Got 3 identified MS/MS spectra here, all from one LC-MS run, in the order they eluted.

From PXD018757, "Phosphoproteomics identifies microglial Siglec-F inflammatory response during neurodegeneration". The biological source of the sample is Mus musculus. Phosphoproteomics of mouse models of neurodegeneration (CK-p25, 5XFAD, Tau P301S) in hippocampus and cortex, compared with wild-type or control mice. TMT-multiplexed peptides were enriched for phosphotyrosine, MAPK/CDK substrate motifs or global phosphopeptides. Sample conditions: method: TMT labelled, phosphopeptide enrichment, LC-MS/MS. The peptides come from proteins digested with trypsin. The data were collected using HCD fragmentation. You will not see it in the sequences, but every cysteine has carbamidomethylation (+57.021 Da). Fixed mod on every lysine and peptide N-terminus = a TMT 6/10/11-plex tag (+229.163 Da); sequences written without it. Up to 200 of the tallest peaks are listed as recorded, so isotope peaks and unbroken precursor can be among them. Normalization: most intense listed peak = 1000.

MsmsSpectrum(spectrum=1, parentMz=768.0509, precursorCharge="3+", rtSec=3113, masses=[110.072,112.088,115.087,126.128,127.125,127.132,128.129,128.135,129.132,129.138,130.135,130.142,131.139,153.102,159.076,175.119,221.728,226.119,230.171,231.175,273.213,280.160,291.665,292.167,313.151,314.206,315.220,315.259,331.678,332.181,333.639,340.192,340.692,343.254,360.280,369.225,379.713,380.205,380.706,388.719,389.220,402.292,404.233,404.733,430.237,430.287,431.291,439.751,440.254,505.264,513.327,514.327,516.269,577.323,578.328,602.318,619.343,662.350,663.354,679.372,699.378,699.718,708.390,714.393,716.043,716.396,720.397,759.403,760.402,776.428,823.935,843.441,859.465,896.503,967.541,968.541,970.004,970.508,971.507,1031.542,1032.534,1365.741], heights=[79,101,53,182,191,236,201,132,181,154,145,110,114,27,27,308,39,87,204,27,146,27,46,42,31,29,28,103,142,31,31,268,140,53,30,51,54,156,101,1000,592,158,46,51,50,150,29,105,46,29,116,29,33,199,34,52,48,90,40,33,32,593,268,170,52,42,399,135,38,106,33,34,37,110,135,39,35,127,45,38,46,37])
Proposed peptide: LSM(ox)PQSAAVNTT(ph)PPHNRR [0.98]
Chemical formula: C90[13C]4H158N30[15N]O32PS
Explained intensity: 71%
From protein: Ral GTPase-activating protein subunit beta (Ralgapb, Q8BQZ4)
Species: Mus musculus
Annotation: 388.719 y6^2 | 389.220 y6^2 isotope | 175.119 y1 | 340.192 y5^2 | 127.132 reporter | 230.171 intact tag | 128.129 reporter | 577.323 b3 | 127.125 reporter | 126.128 reporter | 129.132 reporter | 402.292 a2 | 380.205 y6-NH3^2 | 129.138 reporter | 430.287 b2 | 130.135 reporter | 331.678 y5-NH3^2 | 340.692 y5^2 isotope | 759.403 y6-NH3 | 967.541 b8-CH4SO | 128.135 reporter | 513.327 b3-CH4SO | 131.139 reporter | 896.503 b7-CH4SO | 130.142 reporter | 776.428 y6 | 315.259 a1 | 112.088 immonium R-NH3 | 380.706 y6-NH3^2 isotope | 662.350 y5-NH3 | 226.119 internal PQ | 110.072 immonium H | 343.254 b1 | 602.318 internal PPHNR | 430.237 y7-H3PO4^2 | 291.665 y4^2 | 663.354 y5-NH3 isotope | 968.541 b8-CH4SO isotope | 760.402 y6-NH3 isotope | 1031.542 b8 | 859.465 y7-H3PO4 | 578.328 b3 isotope | 679.372 y5 | 332.181 y5-NH3^2 isotope | 313.151 internal PQS | 431.291 b2 isotope | 505.264 internal PHNR | 514.327 b3-CH4SO isotope | 159.076 internal SA | 231.175 intact tag isotope

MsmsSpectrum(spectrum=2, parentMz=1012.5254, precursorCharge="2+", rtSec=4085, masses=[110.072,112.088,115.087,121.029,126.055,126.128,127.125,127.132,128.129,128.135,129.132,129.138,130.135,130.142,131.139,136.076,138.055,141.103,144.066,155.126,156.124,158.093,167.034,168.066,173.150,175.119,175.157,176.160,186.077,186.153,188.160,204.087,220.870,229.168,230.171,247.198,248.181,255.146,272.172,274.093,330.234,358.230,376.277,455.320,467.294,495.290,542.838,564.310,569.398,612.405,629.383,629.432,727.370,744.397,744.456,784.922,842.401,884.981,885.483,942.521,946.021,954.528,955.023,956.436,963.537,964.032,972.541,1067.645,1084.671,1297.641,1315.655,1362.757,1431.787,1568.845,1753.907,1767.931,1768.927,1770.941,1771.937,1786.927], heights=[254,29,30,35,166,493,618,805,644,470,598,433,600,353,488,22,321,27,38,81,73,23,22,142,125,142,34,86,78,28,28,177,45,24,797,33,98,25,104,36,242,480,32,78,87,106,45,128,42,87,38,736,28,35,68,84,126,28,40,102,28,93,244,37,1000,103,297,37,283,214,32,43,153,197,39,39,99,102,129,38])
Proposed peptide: QHS(ph)YDNILDKPR [0.99]
Chemical formula: C80[13C]8H141N22[15N]2O28P
Explained intensity: 78%
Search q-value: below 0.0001
From protein: Glutamate receptor ionotropic, NMDA 2A (Grin2a, P35436)
Species: Mus musculus
Annotation: 963.537 p-H3PO4^2 | 127.132 reporter | 230.171 intact tag | 629.432 y3 | 128.129 reporter | 127.125 reporter | 130.135 reporter | 129.132 reporter | 126.128 reporter | 131.139 reporter | 358.230 b1 | 128.135 reporter | 129.138 reporter | 130.142 reporter | 1084.671 y7 | 110.072 immonium H | 330.234 a1 | 1297.641 b9-H3PO4 | 1568.845 y11-H3PO4 | 1431.787 y10-H3PO4 | 175.119 y1 | 564.310 b3-H3PO4 | 842.401 b5-H3PO4 | 495.290 b2 | 272.172 y2 | 964.032 p-H3PO4^2 isotope | 467.294 a2 | 612.405 y3-NH3 | 784.922 y11-H3PO4^2 | 455.320 internal KP | 744.456 y4 | 542.838 y7^2 | 1362.757 y9 | 956.436 b6-H3PO4 | 1067.645 y7-NH3 | 112.088 immonium R-NH3 | 727.370 b4-H3PO4 | 255.146 y2-NH3 | 158.093 y1-NH3 | 136.076 immonium Y

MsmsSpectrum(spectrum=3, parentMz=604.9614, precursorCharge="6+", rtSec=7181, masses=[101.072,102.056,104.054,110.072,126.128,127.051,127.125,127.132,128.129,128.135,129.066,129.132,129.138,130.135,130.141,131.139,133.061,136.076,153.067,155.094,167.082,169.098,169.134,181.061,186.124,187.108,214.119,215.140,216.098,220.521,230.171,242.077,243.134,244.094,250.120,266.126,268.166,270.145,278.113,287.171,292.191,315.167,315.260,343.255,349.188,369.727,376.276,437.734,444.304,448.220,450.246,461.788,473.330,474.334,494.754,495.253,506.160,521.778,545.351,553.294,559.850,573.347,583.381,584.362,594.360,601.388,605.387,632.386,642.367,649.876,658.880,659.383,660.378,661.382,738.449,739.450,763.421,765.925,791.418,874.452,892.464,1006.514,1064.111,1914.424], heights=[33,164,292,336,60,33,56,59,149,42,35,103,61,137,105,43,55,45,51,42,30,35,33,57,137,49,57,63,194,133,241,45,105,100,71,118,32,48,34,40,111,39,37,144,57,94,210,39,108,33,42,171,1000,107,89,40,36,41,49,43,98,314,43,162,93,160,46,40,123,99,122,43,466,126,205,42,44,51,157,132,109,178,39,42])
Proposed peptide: LTESMTNVLEGDSM(ox)DQDVES(ph)PVAIHQPK [0.99]
Chemical formula: C144[13C]8H249N36[15N]2O57PS2
Explained intensity: 83%
From protein: G protein-activated inward rectifier potassium channel 2 (Kcnj6, P48542)
Species: Mus musculus
Annotation: 473.330 y2 | 660.378 b4 | 110.072 immonium H | 573.347 b3 | 104.054 immonium M | 230.171 intact tag | 376.276 y1 | 738.449 y4 | 216.098 internal TN | 1006.514 b7 | 461.788 y6^2 | 102.056 immonium E | 584.362 y3-NH3 | 601.388 y3 | 791.418 b5 | 128.129 reporter | 343.255 b1 | 186.124 internal NV-CO | 130.135 reporter | 874.452 b6-H2O | 661.382 b4 isotope | 642.367 b4-H2O | 658.880 y10-H3PO4^2 | 266.126 internal HQ | 892.464 b6 | 444.304 b2 | 474.334 y2 isotope | 243.134 internal LE | 130.141 reporter | 129.132 reporter | 244.094 internal DQ | 559.850 y8^2 | 369.727 y4^2 | 594.360 y9-H3PO4^2 | 215.140 internal LE-CO | 129.138 reporter | 126.128 reporter | 127.132 reporter | 214.119 internal NV | 127.125 reporter | 765.925 y12-H3PO4^2 | 545.351 a3 | 763.421 a5 | 131.139 reporter | 583.381 y3-H2O | 659.383 y10-H3PO4^2 isotope | 128.135 reporter | 450.246 internal AIHQ | 739.450 y4 isotope | 632.386 a4 | 315.167 internal TNV | 315.260 a1 | 506.160 internal M(ox)DQD | 101.072 immonium Q | 268.166 internal PVA